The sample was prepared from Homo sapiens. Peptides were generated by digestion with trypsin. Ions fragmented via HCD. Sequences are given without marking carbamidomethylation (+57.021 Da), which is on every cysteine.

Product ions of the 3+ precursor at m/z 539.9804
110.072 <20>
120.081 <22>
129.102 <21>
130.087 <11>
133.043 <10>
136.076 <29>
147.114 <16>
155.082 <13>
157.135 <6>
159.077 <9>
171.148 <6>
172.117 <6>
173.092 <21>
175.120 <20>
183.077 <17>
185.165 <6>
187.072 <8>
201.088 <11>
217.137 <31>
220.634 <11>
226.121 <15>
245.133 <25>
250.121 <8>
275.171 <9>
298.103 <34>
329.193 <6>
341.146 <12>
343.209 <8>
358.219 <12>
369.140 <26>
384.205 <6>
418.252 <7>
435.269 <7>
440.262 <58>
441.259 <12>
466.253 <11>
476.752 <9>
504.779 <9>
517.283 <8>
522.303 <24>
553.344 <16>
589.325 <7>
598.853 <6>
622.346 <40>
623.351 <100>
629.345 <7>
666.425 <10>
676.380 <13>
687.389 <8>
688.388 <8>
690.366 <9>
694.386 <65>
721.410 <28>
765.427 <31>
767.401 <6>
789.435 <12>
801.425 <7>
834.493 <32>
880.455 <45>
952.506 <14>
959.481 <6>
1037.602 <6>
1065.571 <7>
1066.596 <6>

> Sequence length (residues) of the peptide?
14 residues in total.

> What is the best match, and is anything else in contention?
ALHRPDVYLLPPAR
Confidence in the match: almost certain, 99%

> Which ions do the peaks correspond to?
110.07 Imm-H, 136.08 Imm-Y, 157.14 a2, 175.12 y1, 220.63 y4++, 343.21 y3, 440.26 y4, 476.75 b8++, 522.30 y9++, 553.34 y5, 666.43 y6, 690.37 b6, 765.43 y13-NH3++, 789.44 b7, 952.51 b8, 1065.57 b9

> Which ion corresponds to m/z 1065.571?
You are looking at b9 at m/z 1065.571, which corresponds to the first 9 residues (ALHRPDVYL), charge 1+.

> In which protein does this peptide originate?
Immunoglobulin heavy constant mu (IGHM, P01871), residues 325 to 338; the same sequence is also encoded elsewhere (other genes: 1).

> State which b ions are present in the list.
b6, b7, b8 and b9.

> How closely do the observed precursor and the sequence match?
A theoretical m/z of 539.9790 puts the error at +2.6 ppm.